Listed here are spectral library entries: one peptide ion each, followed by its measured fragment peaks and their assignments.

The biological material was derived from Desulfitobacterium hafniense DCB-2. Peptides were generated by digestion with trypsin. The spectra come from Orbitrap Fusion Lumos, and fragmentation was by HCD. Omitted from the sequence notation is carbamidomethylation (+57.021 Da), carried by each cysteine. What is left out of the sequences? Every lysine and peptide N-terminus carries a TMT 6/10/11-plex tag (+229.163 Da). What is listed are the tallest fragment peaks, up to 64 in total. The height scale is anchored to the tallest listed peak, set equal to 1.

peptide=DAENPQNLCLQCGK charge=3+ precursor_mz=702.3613
  m/z: 110.072; Int: 0.12
  m/z: 115.087; Int: 0.11
  m/z: 133.044; Int: 0.07 <C(cam) immonium>
  m/z: 159.093; Int: 0.06
  m/z: 175.120; Int: 0.08
  m/z: 178.251; Int: 0.11
  m/z: 200.141; Int: 0.04 <int. NL-28>
  m/z: 226.120; Int: 0.23 <int. PQ>
  m/z: 228.136; Int: 0.04 <int. NL>
  m/z: 230.172; Int: 0.32 <tag ion>
  m/z: 246.129; Int: 0.10 <int. LC-28>
  m/z: 272.174; Int: 0.04
  m/z: 274.124; Int: 0.06 <int. LC>
  m/z: 295.142; Int: 0.04
  m/z: 323.137; Int: 0.09
  m/z: 324.118; Int: 0.05
  m/z: 340.164; Int: 0.12 <int. NPQ>
  m/z: 345.200; Int: 0.09 <b1>
  m/z: 352.194; Int: 0.04
  m/z: 356.182; Int: 0.03
  m/z: 376.279; Int: 0.11 <y1>
  m/z: 378.693; Int: 0.07
  m/z: 387.207; Int: 0.04 <int. LCL>
  m/z: 388.243; Int: 0.06 <a2>
  m/z: 416.238; Int: 0.12 <b2>
  m/z: 433.301; Int: 0.33 <y2>
  m/z: 434.209; Int: 0.06
  m/z: 442.231; Int: 0.03
  m/z: 453.249; Int: 0.03 <int. PQNL>
  m/z: 491.231; Int: 0.03
  m/z: 499.744; Int: 0.04
  m/z: 517.286; Int: 0.09 <a3>
  m/z: 545.281; Int: 0.40 <b3>
  m/z: 552.349; Int: 0.04
  m/z: 556.288; Int: 0.07
  m/z: 562.309; Int: 0.04
  m/z: 593.333; Int: 0.40 <y3>
  m/z: 614.302; Int: 0.10
  m/z: 616.318; Int: 0.03
  m/z: 631.330; Int: 0.14 <a4>
  m/z: 642.299; Int: 0.10 <b4-17>
  m/z: 659.325; Int: 1.00 <b4>
  m/z: 669.801; Int: 0.06
  m/z: 670.301; Int: 0.20
  m/z: 670.801; Int: 0.25
  m/z: 699.355; Int: 0.06
  m/z: 704.366; Int: 0.13 <y4-17>
  m/z: 721.392; Int: 0.20 <y4>
  m/z: 756.378; Int: 0.04 <b5>
  m/z: 834.476; Int: 0.15 <y5>
  m/z: 850.422; Int: 0.04
  m/z: 856.444; Int: 0.05 <a6>
  m/z: 884.437; Int: 0.13 <b6>
  m/z: 970.484; Int: 0.03 <a7>
  m/z: 977.482; Int: 0.03 <y6-17>
  m/z: 981.454; Int: 0.03 <b7-17>
  m/z: 982.456; Int: 0.03 <b7-17 M+1>
  m/z: 994.507; Int: 0.12 <y6>
  m/z: 998.480; Int: 0.15 <b7>
  m/z: 1015.480; Int: 0.03
  m/z: 1111.566; Int: 0.03 <b8>
  m/z: 1112.570; Int: 0.04 <b8 M+1>
  m/z: 1181.467; Int: 0.05
  m/z: 1182.465; Int: 0.11
Match confidence: 99%

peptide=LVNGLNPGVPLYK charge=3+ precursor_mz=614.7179
  m/z: 136.077; Int: 0.15 <Y immonium>
  m/z: 155.083; Int: 0.30 <int. PG>
  m/z: 176.161; Int: 0.03
  m/z: 178.253; Int: 0.14
  m/z: 183.150; Int: 0.42 <int. PL-28>
  m/z: 188.161; Int: 0.02
  m/z: 195.078; Int: 0.05
  m/z: 211.146; Int: 0.17 <int. PL>
  m/z: 212.104; Int: 0.12 <int. NP>
  m/z: 226.157; Int: 0.10
  m/z: 230.172; Int: 0.41 <tag ion>
  m/z: 252.100; Int: 0.03
  m/z: 254.152; Int: 0.07 <int. PGV>
  m/z: 269.127; Int: 0.04 <int. NPG>
  m/z: 271.682; Int: 0.05
  m/z: 280.195; Int: 0.04
  m/z: 287.194; Int: 0.04
  m/z: 306.147; Int: 0.03
  m/z: 307.199; Int: 0.04
  m/z: 315.262; Int: 0.09 <a1>
  m/z: 335.712; Int: 0.11
  m/z: 341.231; Int: 0.04
  m/z: 343.257; Int: 0.23 <b1>
  m/z: 372.284; Int: 0.05
  m/z: 375.245; Int: 0.09 <y4^2>
  m/z: 376.279; Int: 0.41 <y1>
  m/z: 385.247; Int: 0.07
  m/z: 400.279; Int: 0.05
  m/z: 411.758; Int: 0.03
  m/z: 414.296; Int: 0.04
  m/z: 414.331; Int: 0.03 <a2>
  m/z: 442.326; Int: 0.20 <b2>
  m/z: 489.288; Int: 0.09
  m/z: 539.343; Int: 0.80 <y2>
  m/z: 542.357; Int: 0.06
  m/z: 544.360; Int: 0.06
  m/z: 556.370; Int: 0.16 <b3>
  m/z: 585.397; Int: 0.04
  m/z: 633.418; Int: 0.03
  m/z: 652.428; Int: 0.32 <y3>
  m/z: 670.416; Int: 0.22
  m/z: 698.481; Int: 0.22 <a5>
  m/z: 726.476; Int: 0.51 <b5>
  m/z: 741.489; Int: 0.02
  m/z: 743.503; Int: 0.02
  m/z: 749.481; Int: 1.00 <y4>
  m/z: 769.484; Int: 0.20
  m/z: 795.499; Int: 0.05
  m/z: 812.524; Int: 0.10 <a6>
  m/z: 823.495; Int: 0.04 <b6-17>
  m/z: 829.540; Int: 0.07
  m/z: 840.519; Int: 0.81 <b6>
  m/z: 882.568; Int: 0.19
  m/z: 937.571; Int: 0.02 <b7>
  m/z: 977.567; Int: 0.05 <b8-17>
  m/z: 994.594; Int: 0.22 <b8>
  m/z: 995.658; Int: 0.04
  m/z: 1003.626; Int: 0.02
  m/z: 1065.668; Int: 0.06 <a9>
  m/z: 1073.689; Int: 0.03
  m/z: 1074.496; Int: 0.03
  m/z: 1074.694; Int: 0.03
  m/z: 1093.662; Int: 0.04 <b9>
  m/z: 1094.666; Int: 0.05 <b9 M+1>
Match confidence: 99%